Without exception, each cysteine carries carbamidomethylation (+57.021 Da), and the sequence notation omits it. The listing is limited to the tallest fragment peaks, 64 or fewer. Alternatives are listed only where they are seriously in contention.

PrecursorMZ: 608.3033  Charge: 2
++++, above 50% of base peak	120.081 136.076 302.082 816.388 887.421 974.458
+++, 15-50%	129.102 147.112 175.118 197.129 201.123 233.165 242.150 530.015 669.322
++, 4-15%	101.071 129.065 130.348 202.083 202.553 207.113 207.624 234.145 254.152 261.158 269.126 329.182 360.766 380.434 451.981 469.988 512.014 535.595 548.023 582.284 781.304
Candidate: GALSAFSNAYSK
Reliability: very strong, 99%
Intensity explained: 66%
Backbone bonds with an ion: 8 of 11
Stretches of unproven order: G1-A2, N8-Y10
Interpreted peaks: 101.071 is a2, 120.081 is immonium F, 129.065 is b2, 129.102 is y1-H2O, 136.076 is immonium Y, 147.112 is y1, 201.123 is int LS, 202.083 is int SN, 234.145 is y2, 242.150 is b3, 329.182 is b4, 582.284 is y5, 669.322 is y6, 816.388 is y7, 887.421 is y8, 974.458 is y9

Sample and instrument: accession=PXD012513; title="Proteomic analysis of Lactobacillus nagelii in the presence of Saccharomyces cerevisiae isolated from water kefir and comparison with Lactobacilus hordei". Experimental condition: organism: Liquorilactobacillus hordei; strain: TMW 1.1822; material: whole culture cells; treatment: none (single culture); time: 10 hour; medium: water kefir medium. The digestion used trypsin. The instrument was Q Exactive HF, and the fragmentation method was HCD.